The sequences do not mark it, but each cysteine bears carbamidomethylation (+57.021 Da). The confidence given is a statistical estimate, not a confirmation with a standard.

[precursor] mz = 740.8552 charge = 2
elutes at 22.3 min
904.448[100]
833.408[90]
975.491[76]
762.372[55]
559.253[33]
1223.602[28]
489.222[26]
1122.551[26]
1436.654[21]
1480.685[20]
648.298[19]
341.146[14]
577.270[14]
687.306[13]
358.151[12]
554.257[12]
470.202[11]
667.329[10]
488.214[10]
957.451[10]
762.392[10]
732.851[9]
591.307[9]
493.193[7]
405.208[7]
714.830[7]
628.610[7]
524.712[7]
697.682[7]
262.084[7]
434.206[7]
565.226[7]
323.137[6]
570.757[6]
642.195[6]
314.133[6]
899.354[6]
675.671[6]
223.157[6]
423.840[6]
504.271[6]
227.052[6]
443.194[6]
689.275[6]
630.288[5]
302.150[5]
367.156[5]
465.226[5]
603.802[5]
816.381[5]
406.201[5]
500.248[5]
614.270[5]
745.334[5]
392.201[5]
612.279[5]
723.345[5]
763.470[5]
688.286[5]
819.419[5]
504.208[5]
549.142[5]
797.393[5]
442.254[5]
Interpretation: EQTFAAAGNSVGNSK - 0.99
Modifications: none | Monoisotopic mass: 1479.6954 Da | Precursor error: +0.3 ppm | Explained intensity: 57% | Bond coverage: 9 of 14 | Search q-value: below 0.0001 | Precursor neutral mass: 1479.696 Da
Peak labels: 904.448 [y10], 833.408 [y9], 975.491 [y11], 762.372 [y8], 559.253 [b5-H2O], 1223.602 [y13], 1122.551 [y12], 648.298 [b6], 341.146 [b3-H2O], 667.329 [y14-H2O(2+)], 488.214 [b4-H2O], 591.307 [y6], 405.208 [y4], 504.271 [y5], 630.288 [b6-H2O], 816.381 [y9-NH3]

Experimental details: The peptides come from proteins digested with trypsin. Instrument used: timsTOF Pro.